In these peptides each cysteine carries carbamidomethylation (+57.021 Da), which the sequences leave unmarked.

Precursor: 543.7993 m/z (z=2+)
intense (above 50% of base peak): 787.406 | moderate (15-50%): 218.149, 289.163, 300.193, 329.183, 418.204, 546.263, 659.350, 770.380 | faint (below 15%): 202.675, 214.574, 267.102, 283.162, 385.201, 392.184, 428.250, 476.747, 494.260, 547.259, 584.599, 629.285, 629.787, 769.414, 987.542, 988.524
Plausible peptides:
- VK[Lactyl]QLQENR | highly likely, 90%
Elemental formula: C45H79N15O16
Monoisotopic mass: 1085.5829 Da
Precursor mass error: +1.0 ppm
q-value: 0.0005
Protein match: Probable ATP-dependent RNA helicase DHX37 (DHX37, Q8IY37)
Location: 756-763
Measured neutral mass: 1085.584 Da
Order taken from the database: N7-R8
Annotation: 283.162 b2-NH3, 289.163 y2, 300.193 b2, 329.183 internal K[Lactyl]Q, 385.201 y6-H2O++, 418.204 y3, 428.250 b3, 494.260 y7++, 546.263 y4, 659.350 y5, 770.380 y6-NH3, 787.406 y6

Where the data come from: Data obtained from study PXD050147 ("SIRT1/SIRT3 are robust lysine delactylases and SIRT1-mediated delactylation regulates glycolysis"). Sample organism: Homo sapiens. The study asks whether the sirtuins SIRT1 and SIRT3 remove lysine lactylation (Kla) and which proteins they target. Proteins from wild-type, SIRT1 knockout and SIRT3 knockout HepG2 cells were digested, and lactylated or acetylated peptides were enriched with pan-specific antibodies and quantified. HepG2 cell lysates were digested in solution with trypsin. Peptides were enriched with pan anti-Kla or pan anti-Kac antibody beads in NETN buffer, eluted with 0.1% TFA, and analysed label-free on a Q Exactive HF. Sample details: strain: HepG2; material: cells; health: hepatoblastoma; genotype: wild type; extract: lysine lactylation peptide enrichment (pan anti-Kla). The enzyme used for digestion was trypsin. The fragmentation method was HCD, and the measurements were made on Q Exactive HF.